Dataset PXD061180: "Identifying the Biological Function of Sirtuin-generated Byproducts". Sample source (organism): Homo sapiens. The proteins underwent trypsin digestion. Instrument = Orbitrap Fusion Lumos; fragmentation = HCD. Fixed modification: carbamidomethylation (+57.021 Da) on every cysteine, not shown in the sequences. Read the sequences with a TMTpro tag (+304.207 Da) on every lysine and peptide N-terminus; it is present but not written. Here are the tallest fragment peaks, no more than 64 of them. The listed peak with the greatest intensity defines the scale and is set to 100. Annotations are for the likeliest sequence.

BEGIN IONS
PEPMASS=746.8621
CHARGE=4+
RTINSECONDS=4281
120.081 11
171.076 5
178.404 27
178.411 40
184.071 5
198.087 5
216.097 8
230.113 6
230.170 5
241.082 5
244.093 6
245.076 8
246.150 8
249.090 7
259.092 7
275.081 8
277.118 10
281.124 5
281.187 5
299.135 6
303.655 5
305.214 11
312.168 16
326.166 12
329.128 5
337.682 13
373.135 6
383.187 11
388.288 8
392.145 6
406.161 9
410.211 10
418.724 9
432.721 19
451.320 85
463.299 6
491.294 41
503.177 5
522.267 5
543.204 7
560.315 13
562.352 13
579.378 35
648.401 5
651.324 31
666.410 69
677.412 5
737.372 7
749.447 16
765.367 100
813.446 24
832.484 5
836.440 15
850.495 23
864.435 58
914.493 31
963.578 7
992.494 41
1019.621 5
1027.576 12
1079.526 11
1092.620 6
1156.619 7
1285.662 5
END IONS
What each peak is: b3 (765.367), y1 (451.320), y3 (666.410), b4 (864.435), b1 (491.294), b5 (992.494), y2 (579.378), y5 (914.493), b2 (651.324), y4 (813.446), y5-CH4SO (850.495), y4-CH4SO (749.447), a4 (836.440), y2-NH3 (562.352), y6 (1027.576), tag ion (305.214), immonium F (120.081), b6 (1079.526), internal-EF (277.118), internal-EFE (406.161), internal-DE (245.076), internal-QS (216.097), internal-CN (275.081), y6-CH4SO (963.578), a3 (737.372), internal-TM[+15.9949] (249.090), y7 (1156.619), internal-EE (259.092), internal-DEF (392.145), y7-CH4SO (1092.620), internal-QDE (373.135), internal-QD (244.093), internal-TQ (230.113), a1 (463.299), y8 (1285.662), y3-H2O (648.401), internal-QS-H2O (198.087), internal-EE-H2O (241.082)
Leading candidate: WCNVQSTQDEFEELTM[+15.9949]SQK
Est. probability: 99%
Modifications: oxidation on M16 | Precursor mass error: +0.1 ppm | Explained intensity: 75% | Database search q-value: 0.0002 | Observed mass: 2983.419 Da